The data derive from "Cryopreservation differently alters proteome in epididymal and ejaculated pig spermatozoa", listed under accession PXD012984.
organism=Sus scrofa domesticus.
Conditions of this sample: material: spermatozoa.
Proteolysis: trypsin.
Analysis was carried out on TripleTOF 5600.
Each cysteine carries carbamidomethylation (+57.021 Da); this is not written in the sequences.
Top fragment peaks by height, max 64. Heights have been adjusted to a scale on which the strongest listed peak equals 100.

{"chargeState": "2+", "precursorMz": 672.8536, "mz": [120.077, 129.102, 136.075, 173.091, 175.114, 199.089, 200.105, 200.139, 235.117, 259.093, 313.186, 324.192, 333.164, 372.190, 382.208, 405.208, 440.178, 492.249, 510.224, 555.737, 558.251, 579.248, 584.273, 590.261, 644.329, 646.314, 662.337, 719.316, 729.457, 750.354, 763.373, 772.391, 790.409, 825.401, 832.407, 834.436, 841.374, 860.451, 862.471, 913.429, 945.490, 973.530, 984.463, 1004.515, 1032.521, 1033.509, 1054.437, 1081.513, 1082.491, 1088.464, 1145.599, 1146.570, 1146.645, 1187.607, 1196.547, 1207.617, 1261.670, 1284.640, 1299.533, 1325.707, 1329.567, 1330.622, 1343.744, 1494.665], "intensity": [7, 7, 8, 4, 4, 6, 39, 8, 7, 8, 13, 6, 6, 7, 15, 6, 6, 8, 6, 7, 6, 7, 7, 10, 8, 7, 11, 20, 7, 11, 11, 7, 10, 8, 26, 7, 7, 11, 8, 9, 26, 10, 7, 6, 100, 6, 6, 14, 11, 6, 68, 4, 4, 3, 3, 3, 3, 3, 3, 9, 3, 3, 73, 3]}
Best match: AQISILENAEEK, 0.90
Modifications: none | Calculated mass: 1343.6933 Da | Explained intensity: 43% | Backbone bonds with an ion: 5 of 11
Matched peaks:
y1-H2O	129.102
b2	200.105
int(EE)	259.093
b3	313.186
b4-H2O	382.208
y6	719.316
y7	832.407
y8	945.490
y9	1032.521
y10	1145.599